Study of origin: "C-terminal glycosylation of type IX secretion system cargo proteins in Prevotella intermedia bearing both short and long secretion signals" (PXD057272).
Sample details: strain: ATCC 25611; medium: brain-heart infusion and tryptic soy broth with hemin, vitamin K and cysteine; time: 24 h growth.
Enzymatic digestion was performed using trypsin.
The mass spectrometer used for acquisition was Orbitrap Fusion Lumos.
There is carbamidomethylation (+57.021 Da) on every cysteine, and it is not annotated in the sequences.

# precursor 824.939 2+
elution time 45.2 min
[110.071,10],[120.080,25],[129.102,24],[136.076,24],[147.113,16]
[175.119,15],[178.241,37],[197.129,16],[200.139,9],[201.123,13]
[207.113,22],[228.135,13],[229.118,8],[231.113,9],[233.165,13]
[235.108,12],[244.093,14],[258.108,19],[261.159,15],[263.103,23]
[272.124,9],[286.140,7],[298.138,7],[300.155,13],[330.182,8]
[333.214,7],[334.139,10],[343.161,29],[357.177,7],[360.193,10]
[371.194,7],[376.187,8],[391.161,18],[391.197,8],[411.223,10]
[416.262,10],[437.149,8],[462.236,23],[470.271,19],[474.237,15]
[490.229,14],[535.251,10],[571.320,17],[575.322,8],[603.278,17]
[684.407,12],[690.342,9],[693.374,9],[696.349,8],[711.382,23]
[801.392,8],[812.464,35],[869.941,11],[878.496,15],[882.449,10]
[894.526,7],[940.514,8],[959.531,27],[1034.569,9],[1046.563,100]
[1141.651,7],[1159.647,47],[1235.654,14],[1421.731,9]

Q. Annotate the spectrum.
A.
- 147.113: y(1)
- 333.214: y(3)
- 470.271: y(4)
- 571.320: y(5)
- 684.407: y(6)
- 812.464: y(8)
- 959.531: y(9)
- 1046.563: y(10)
- 1159.647: y(11)
- 1421.731: y(13)
- 711.382: y(13)^2
- 228.135: b(3)
- 343.161: b(4)
- 490.229: b(5)
- 690.342: b(7)
- 129.102: y(1)-H2O
- 200.139: a(3)
- 462.236: a(5)
- 201.123: internal IS
- 207.113: internal SF-CO
- 233.165: internal FI-CO
- 235.108: internal SF
- 261.159: internal FI
- 263.103: internal DF
- 272.124: internal GVD
- 376.187: internal DFI
- 110.071: imm(H)
- 120.080: imm(F)

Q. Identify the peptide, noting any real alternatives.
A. AGVDFISFGALTHSVK [very strong]